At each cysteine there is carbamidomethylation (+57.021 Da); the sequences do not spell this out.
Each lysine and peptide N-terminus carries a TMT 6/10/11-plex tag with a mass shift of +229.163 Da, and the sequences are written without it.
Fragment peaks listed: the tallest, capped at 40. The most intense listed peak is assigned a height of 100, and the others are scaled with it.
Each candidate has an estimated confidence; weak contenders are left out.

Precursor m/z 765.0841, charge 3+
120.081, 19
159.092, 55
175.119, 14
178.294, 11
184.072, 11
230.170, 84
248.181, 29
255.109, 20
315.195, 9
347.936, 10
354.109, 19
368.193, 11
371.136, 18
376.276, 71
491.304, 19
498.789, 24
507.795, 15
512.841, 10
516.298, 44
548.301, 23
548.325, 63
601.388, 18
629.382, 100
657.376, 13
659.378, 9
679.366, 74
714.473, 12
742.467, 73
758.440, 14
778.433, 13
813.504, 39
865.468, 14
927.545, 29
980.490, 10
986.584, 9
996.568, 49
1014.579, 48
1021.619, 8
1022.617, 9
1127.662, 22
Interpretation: TGQLIANSIWDSVMGDK (very high, 99%)
Mass error: +5.0 ppm
Matched intensity: 74%
Protein match: Protein prune homolog 2 (Prune2, Q52KR3)
Location: 1207-1223
Protein's organism: Mus musculus
Fragment assignments: W immonium at 159.09, intact tag at 230.17, y1 at 376.28, y2 at 491.30, b3 at 516.30, y3 at 548.33, a4 at 601.39, b4 at 629.38, y4 at 679.37, a5 at 714.47, b5 at 742.47, y5 at 778.43, b6 at 813.50, y6 at 865.47, b7 at 927.55, y7 at 980.49, a8 at 986.58, b8-H2O at 996.57, b8 at 1014.58, b9 at 1127.66

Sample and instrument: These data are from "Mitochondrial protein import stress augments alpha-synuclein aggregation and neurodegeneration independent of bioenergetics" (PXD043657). Biological source: Mus musculus. Sample details: material: spinal cord, Triton X-100 insoluble fraction; extract: 0.5% Triton X-100 insoluble fraction. Digestion enzyme: trypsin. Recorded on Orbitrap Fusion Lumos.